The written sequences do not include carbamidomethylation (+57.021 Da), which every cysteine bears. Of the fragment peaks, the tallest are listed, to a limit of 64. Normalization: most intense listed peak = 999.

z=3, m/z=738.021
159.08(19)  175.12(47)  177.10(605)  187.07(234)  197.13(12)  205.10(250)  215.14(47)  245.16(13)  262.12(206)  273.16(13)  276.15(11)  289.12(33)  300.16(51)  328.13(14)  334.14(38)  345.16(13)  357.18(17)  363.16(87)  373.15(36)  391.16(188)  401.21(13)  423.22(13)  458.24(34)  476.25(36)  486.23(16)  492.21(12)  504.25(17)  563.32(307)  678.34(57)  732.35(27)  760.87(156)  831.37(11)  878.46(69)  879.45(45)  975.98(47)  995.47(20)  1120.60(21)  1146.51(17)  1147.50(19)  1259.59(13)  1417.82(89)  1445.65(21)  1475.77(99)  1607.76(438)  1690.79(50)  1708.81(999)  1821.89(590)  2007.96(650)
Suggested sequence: GFGEITSGGQREDSIDSITSR - 99%
Formula: C90H146N28O37 | Monoisotopic mass: 2211.0404 Da | Explained intensity: 91% | Bonds covered: 10 of 20 | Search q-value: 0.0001 | Protein: Asparagine--tRNA ligase (asnS, A0A060HUY8) | Residues whose order the peaks leave open: G1-F2, G8-D13, S14-I15, S17-S20
Interpreted peaks: 159.08 int(GE-CO), 175.12 y1, 177.10 a2, 187.07 int(GE), 197.13 int(IT-H2O), 205.10 b2, 215.14 int(IT), 262.12 b3, 273.16 y5-H2O 2+, 300.16 int(GEI), 334.14 int(FGE), 363.16 a4, 373.15 b4-H2O, 391.16 b4, 476.25 a5, 486.23 b5-H2O, 504.25 b5, 563.32 y5, 678.34 y6, 760.87 y14 2+, 878.46 y8, 975.98 y18 2+, 995.47 y19-H2O 2+, 1607.76 y15, 1690.79 y16-H2O, 1708.81 y16, 1821.89 y17, 2007.96 y19

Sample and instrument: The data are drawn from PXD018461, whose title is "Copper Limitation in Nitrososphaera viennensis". Source organism: Nitrososphaera viennensis EN76. Sample details: strain: EN76; material: cells; treatment: copper limitation (TETA chelator); time: 13 days; extract: TRIzol protein extract. The digestion used trypsin. Recorded on Q Exactive Plus. Where isotope peaks gave a fragment's charge, it was converted to its singly charged m/z.